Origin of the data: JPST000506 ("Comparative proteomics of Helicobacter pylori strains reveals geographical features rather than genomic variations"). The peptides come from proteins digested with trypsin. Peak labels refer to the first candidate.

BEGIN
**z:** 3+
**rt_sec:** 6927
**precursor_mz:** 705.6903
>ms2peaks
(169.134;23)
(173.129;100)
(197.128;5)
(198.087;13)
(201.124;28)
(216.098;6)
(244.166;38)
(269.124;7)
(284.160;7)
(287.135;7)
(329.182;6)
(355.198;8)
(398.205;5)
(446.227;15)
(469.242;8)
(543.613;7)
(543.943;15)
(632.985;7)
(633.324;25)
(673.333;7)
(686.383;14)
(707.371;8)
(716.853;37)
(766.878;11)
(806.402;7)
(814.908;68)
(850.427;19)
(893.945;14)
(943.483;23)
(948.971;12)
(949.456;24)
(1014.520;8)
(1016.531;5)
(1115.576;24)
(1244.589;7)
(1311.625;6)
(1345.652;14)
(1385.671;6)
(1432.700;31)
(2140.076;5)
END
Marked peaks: 169.134 -> PV-CO internal, 173.129 -> a2, 197.128 -> PV internal, 198.087 -> QS-H2O internal, 201.124 -> b2, 216.098 -> QS internal, 244.166 -> y2, 269.124 -> QSA-H2O internal, 284.160 -> PVS internal, 287.135 -> QSA internal, 329.182 -> b3, 355.198 -> y3-H2O, 398.205 -> b4-H2O, 469.242 -> b5-H2O, 673.333 -> y11^2, 686.383 -> y5, 716.853 -> y12^2, 806.402 -> y14-NH3^2, 814.908 -> y14^2, 850.427 -> y15^2, 893.945 -> y16^2, 943.483 -> y7, 948.971 -> y17-H2O^2, 949.456 -> y17-NH3^2, 1014.520 -> y8, 1115.576 -> y9, 1345.652 -> y11, 1432.700 -> y12
Rank 1: TVQSAPVSTETAQEK[+57.0215]QEPK (70%) or other (30%)